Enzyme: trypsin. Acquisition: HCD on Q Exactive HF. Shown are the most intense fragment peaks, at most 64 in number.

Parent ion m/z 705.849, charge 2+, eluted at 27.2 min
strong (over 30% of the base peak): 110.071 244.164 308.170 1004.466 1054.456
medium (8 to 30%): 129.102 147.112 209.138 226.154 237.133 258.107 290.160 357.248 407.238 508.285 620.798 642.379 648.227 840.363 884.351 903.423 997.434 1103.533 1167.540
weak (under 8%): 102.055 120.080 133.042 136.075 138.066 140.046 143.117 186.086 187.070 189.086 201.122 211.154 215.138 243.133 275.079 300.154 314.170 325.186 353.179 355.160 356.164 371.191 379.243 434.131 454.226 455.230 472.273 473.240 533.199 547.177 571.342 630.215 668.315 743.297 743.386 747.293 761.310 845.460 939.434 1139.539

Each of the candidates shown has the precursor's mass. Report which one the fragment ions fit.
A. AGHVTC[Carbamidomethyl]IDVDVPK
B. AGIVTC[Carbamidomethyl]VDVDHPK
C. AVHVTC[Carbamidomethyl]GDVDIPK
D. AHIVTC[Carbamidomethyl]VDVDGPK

C, that is, AVHVTC[Carbamidomethyl]GDVDIPK.

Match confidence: 0.90
Peak identities: y1 (147.112), y2 (244.164), y3 (357.248), y4 (472.273), y5 (571.342), y7 (743.386), y8 (903.423), y9 (1004.466), y10 (1103.533), y11^2+ (620.798), b3 (308.170), b4 (407.238), b5 (508.285), b6 (668.315), b8 (840.363), b9 (939.434), b10 (1054.456), b11 (1167.540), y1-H2O (129.102), y2-H2O (226.154), b3-H2O (290.160), a2 (143.117), a4 (379.243), a11 (1139.539), int. VT (201.122), int. VH-CO (209.138), int. VH (237.133), int. TC[Carbamidomethyl]GD (434.131), H immonium (110.071), C(cam) immonium (133.042)